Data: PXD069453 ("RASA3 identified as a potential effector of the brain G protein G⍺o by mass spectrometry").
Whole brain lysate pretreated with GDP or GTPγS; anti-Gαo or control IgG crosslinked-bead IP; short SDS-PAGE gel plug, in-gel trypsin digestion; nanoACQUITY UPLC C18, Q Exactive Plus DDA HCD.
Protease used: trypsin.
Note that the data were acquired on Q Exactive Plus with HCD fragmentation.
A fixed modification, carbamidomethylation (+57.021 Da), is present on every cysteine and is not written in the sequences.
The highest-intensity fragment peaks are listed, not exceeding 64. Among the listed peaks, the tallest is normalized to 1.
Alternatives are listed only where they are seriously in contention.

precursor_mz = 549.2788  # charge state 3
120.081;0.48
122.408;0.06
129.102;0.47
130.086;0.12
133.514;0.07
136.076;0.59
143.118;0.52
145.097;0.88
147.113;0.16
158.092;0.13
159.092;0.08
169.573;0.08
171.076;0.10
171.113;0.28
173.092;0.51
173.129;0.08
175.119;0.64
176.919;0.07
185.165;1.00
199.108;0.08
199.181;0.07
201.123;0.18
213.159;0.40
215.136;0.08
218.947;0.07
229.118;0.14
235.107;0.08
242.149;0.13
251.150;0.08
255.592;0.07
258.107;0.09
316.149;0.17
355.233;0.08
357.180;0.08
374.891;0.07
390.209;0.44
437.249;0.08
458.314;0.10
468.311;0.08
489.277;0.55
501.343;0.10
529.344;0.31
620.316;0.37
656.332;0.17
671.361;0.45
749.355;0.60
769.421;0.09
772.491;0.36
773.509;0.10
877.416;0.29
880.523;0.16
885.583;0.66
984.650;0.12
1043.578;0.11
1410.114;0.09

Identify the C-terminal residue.
R (arginine).

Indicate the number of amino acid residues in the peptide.
14 residues long.

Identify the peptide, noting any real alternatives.
GIVEQEIQEMVSQR, 99%

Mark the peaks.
{"143.12": "a2", "158.09": "y1-NH3", "171.11": "b2", "175.12": "y1", "390.21": "y3", "489.28": "y4", "620.32": "y5", "656.33": "b6", "749.36": "y6", "877.42": "y7"}

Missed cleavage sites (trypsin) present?
Count: 0.

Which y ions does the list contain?
y1, y3, y4, y5, y6 and y7.